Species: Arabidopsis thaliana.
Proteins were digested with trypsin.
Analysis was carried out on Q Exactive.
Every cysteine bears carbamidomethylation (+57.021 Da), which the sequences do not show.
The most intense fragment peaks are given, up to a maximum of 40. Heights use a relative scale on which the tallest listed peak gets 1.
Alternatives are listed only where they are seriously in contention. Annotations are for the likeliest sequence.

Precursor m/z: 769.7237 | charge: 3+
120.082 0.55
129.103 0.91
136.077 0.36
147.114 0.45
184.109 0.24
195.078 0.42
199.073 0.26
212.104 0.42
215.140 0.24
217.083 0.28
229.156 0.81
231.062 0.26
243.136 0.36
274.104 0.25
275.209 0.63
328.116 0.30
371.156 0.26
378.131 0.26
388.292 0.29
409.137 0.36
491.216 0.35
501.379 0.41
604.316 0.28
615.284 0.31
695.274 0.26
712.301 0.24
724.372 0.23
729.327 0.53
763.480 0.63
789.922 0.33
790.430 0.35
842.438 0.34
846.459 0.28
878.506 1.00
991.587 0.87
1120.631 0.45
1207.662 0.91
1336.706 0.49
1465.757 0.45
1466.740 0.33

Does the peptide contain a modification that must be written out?
Negative.

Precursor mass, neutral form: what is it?
Evaluating 3 × (m/z − 1.00728) gives 2306.149 Da.

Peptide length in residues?
20 residues.

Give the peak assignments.
147.114: y1 | 275.209: y2 | 388.292: y3 | 501.379: y4 | 763.480: y6 | 878.506: y7 | 991.587: y8 | 1120.631: y9 | 1207.662: y10 | 1336.706: y11 | 1465.757: y12 | 789.922: y13++ | 846.459: y14++ | 212.104: b2 | 729.327: b7 | 129.103: y1-H2O | 724.372: y12-H2O++ | 195.078: b2-NH3 | 712.301: b7-NH3 | 184.109: a2 | 199.073: internal ES-H2O | 215.140: internal LE-CO | 217.083: internal ES | 243.136: internal LE | 274.104: internal SAD | 371.156: internal PSAD | 378.131: internal DFD | 491.216: internal LDFD | 615.284: internal PSADML | 120.082: imm F | 790.430: y13++ M+1

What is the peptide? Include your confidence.
NPSADMLLEESELDFDLIKK [99%]

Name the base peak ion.
m/z 878.506 is due to y7, that is, the last 7 residues (DFDLIKK), charge 1+.